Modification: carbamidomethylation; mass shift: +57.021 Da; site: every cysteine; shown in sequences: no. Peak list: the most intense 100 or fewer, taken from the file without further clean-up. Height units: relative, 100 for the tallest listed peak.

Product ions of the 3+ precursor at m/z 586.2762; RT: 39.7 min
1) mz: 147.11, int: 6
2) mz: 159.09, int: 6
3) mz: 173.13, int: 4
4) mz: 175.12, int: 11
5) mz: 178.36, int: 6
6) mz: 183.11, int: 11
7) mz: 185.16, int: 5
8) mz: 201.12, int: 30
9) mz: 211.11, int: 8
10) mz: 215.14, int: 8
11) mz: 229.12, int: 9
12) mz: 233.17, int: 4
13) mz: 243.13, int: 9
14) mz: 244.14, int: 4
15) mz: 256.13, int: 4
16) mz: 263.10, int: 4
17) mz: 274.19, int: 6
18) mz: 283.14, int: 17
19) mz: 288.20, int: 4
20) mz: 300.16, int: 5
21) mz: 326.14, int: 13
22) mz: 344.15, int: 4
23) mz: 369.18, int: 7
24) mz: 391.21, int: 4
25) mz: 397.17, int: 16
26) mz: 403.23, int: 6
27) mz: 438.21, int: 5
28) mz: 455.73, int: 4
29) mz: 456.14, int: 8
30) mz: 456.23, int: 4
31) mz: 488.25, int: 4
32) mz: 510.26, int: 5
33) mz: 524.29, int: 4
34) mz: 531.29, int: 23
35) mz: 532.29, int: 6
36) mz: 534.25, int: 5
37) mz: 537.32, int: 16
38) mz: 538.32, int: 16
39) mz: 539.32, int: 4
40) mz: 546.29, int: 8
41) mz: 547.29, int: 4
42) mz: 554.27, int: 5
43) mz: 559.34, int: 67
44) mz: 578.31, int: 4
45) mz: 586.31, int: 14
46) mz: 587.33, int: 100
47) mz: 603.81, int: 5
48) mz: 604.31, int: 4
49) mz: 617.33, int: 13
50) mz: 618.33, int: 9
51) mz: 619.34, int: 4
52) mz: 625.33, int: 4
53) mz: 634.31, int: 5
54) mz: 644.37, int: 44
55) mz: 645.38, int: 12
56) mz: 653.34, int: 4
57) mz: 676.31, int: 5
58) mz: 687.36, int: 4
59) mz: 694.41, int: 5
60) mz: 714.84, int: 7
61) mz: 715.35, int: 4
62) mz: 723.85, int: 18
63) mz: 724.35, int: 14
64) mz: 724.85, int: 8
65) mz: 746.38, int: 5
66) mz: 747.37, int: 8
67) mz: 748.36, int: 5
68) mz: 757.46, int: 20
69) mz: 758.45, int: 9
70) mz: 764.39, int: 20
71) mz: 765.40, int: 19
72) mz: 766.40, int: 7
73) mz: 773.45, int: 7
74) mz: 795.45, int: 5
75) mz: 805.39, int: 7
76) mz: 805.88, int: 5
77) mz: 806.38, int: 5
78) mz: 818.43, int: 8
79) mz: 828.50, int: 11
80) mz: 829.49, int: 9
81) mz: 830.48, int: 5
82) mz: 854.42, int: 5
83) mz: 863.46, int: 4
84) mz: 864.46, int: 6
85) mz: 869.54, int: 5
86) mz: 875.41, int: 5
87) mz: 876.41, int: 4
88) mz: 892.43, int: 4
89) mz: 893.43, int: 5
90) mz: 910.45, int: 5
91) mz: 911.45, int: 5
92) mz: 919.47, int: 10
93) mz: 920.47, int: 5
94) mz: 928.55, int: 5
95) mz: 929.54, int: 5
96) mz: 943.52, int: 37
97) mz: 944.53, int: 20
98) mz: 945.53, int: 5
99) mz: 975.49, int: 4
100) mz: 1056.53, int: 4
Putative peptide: FYGGFEHTALEVACR
ID confidence: 0.90
Theoretical neutral mass: 1755.8039 Da
Explained intensity: 13%
Backbone bonds with an ion: 9 of 14
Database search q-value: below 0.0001
Precursor neutral mass: 1755.807 Da
Order not shown by the fragments: G3-E6, E11-V12, A13-C14
Peak labels: y1 at 175.12; y5 at 634.31; y6 at 747.37; y7 at 818.43; y8 at 919.47; y9 at 1056.53; y13++ at 723.85; y14++ at 805.39; b12++ at 676.31; y13-H2O++ at 714.84; a2 at 283.14; y13-H2O++ iso1 at 715.35; y13++ iso1 at 724.35; y13++ iso2 at 724.85; y8 iso1 at 920.47

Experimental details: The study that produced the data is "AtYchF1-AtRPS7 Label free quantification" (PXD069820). The biological material was derived from Arabidopsis thaliana. Recorded for this sample: material: whole seedlings; time: 11 days old. The peptides result from digestion with trypsin. Instrument: Orbitrap Fusion Lumos; fragmentation: HCD.